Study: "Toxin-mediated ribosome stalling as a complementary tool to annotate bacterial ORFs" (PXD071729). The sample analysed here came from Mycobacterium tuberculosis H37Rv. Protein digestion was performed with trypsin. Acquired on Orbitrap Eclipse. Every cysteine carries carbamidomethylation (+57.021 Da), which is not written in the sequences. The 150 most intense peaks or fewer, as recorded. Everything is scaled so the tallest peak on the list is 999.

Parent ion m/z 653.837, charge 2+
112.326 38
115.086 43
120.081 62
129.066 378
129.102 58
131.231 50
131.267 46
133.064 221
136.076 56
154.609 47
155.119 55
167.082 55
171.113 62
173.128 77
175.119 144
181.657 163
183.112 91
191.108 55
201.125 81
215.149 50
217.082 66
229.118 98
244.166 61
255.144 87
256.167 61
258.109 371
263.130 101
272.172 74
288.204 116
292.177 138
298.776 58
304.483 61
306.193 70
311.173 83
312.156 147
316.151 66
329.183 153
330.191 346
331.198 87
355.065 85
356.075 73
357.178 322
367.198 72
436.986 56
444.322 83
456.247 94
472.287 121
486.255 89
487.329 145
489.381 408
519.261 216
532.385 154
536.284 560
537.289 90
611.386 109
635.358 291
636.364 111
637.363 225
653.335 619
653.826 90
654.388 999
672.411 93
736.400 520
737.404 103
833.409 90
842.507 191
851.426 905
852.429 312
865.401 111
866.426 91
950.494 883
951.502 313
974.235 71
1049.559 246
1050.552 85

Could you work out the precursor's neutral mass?
1305.659 Da, from (m/z − 1.00728) × 2.

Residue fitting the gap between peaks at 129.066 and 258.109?
Spacing 129.043 -> glutamate (E), residue mass 129.043.

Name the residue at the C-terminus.
Residue: arginine (R).

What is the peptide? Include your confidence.
1) GAEVVDTVPTYR	almost certain, 99%

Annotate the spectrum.
129.066 -> b2, 136.076 -> Y immonium, 173.128 -> internal TV-CO, 175.119 -> y1, 183.112 -> internal TV-H2O, 201.125 -> internal TV, 217.082 -> internal DT, 229.118 -> internal EV, 258.109 -> b3, 316.151 -> internal VDT, 329.183 -> a4, 357.178 -> b4, 456.247 -> b5, 519.261 -> y4-NH3, 536.284 -> y4, 537.289 -> y4 isotope, 635.358 -> y5, 636.364 -> y5 isotope, 736.400 -> y6, 737.404 -> y6 isotope, 833.409 -> y7-H2O, 851.426 -> y7, 852.429 -> y7 isotope, 950.494 -> y8, 951.502 -> y8 isotope, 1049.559 -> y9

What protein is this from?
Conserved protein (Rv1769, O06802), residues 396 to 407.

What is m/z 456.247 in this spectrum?
The identity of the m/z 456.247 peak is b5: the first 5 residues (GAEVV), charge 1+.

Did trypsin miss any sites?
The peptide contains none.

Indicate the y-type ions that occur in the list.
y1, y4, y5, y6, y7, y8 and y9.